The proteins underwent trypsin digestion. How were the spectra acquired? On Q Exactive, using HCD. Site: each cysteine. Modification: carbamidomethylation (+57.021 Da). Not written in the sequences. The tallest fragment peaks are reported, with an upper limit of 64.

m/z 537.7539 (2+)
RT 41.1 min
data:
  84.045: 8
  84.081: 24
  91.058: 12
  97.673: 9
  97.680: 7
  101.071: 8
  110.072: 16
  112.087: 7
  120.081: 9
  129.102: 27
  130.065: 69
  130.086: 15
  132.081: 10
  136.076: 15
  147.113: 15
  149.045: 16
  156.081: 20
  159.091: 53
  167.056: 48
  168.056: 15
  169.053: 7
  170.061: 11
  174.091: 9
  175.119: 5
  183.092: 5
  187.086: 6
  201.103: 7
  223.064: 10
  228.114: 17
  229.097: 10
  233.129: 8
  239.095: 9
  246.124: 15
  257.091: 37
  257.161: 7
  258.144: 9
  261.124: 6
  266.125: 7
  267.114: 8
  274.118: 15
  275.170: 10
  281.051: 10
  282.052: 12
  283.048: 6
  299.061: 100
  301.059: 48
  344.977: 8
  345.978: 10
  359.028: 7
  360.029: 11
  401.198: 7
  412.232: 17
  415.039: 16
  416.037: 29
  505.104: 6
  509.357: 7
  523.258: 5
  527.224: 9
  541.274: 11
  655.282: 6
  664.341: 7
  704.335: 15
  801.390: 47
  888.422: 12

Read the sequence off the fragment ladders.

With m/z 537.7539 and charge 2+, the precursor has a neutral mass of 1073.493 Da.

y ions read from the C-terminal end; the starting point is water plus a proton (19.018):
y1 147.113: +128.095 = K
y2 275.170: +128.057 = Q
y3 412.232: +137.062 = H
y4 541.274: +129.042 = E
y5 704.335: +163.061 = Y
y6 801.390: +97.055 = P
y7 888.422: +87.032 = S
Step from the final y ion to the whole peptide (MH+): 186.08 = W

The peptide WSPYEHQK is the match, with a theoretical mass of 1073.493 Da.

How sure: 0.99
Peak labels: y_1 at 147.113; y_2 at 275.170; y_3 at 412.232; y_4 at 541.274; y_5 at 704.335; y_6 at 801.390; y_6++ at 401.198; y_7 at 888.422; b_2 at 274.118; y_1-H2O at 129.102; y_1-NH3 at 130.086; y_2-H2O at 257.161; y_2-NH3 at 258.144; y_4-H2O at 523.258; a_2 at 246.124; internal PYEH at 527.224; internal PYEHQ at 655.282; E-H2O immonium at 84.045; K-NH3 immonium at 84.081; Q immonium at 101.071; H immonium at 110.072; Y immonium at 136.076; W immonium at 159.091